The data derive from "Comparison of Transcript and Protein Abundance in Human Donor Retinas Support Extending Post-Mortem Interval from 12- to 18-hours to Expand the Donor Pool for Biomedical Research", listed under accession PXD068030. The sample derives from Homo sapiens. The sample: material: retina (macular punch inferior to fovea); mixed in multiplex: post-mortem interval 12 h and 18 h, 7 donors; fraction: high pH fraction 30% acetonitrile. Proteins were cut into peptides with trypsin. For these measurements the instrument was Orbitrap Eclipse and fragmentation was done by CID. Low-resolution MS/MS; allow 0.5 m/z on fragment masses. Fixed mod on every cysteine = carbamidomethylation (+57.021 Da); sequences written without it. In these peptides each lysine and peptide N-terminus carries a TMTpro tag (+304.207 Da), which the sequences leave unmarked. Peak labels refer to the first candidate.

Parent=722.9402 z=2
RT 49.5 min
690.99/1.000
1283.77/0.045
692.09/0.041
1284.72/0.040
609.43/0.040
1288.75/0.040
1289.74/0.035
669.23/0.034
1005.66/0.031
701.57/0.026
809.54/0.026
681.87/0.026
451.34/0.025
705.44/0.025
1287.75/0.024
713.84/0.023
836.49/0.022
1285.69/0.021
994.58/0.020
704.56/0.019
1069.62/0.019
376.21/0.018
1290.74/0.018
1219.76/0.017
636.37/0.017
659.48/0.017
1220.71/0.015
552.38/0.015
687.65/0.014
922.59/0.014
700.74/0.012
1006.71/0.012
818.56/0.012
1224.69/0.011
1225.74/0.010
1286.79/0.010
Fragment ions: 451.34 y1 +K, 552.38 y2 +T, 609.43 y3 +G, 809.54 y5 +SL, 636.37 b3 +AM[Oxidation]L, 836.49 b5 +SL, 994.58 b7 +GT
Peptide: AM[Oxidation]LSLGTK (very likely)
Modifications: oxidation on M2; Precursor mass error: +2.9 ppm; Intensity explained: 9%; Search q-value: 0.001; Precursor neutral mass: 1443.866 Da; Termini: one end was not made by the enzyme; Residues the ladder does not order: A1-L3, S4-L5